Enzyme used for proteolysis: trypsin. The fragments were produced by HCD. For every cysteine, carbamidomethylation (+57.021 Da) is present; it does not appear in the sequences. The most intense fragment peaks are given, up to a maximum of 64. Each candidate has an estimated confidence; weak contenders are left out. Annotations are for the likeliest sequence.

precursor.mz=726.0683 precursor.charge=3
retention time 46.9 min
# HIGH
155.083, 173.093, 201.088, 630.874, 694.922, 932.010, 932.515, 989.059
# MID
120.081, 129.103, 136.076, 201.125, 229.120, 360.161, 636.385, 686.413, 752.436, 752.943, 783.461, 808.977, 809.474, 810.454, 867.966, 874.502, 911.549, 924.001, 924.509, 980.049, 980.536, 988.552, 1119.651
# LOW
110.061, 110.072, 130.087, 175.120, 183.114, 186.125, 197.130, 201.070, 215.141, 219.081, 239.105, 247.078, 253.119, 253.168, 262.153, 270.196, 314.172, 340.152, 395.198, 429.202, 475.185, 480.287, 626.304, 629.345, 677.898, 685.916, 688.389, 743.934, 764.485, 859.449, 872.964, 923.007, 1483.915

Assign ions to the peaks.
  480.287 y4
  636.385 y5 +R
  764.485 y6 +K
  911.549 y7 +F
  1119.651 y9 +AH
  694.922 y11 2+ +IR
  752.436 y12 2+ +D
  808.977 y13 2+ +L
  874.502 y14 2+ +M
  932.010 y15 2+ +D
  988.552 y16 2+ +I
  201.088 b2 +AE
  314.172 b3 +I
  429.202 b4 +D
  129.103 y1-H2O
  130.087 y1-NH3
  186.125 y2-H2O
  686.413 y11-NH3 2+
  743.934 y12-NH3 2+
  923.007 y15-H2O 2+
  980.049 y16-NH3 2+
  173.093 a2
  201.125 internal ID-CO
  219.081 internal DM-CO
  229.120 internal ID
  247.078 internal DM
  270.196 internal IR
  360.161 internal IDM
  475.185 internal DMLD
  110.072 immonium H
  120.081 immonium F
  136.076 immonium Y
  752.943 y12 2+ isotope
  809.474 y13 2+ isotope
  932.515 y15 2+ isotope
  989.059 y16 2+ isotope

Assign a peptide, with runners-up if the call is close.
1. AEIDMLDIRAHFKRLYGK - firm, 99%

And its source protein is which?
Annexin A4 (ANXA4, P09525), residues 276 to 293.

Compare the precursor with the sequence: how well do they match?
The theoretical m/z is 726.0614, which gives an error of +9.5 ppm.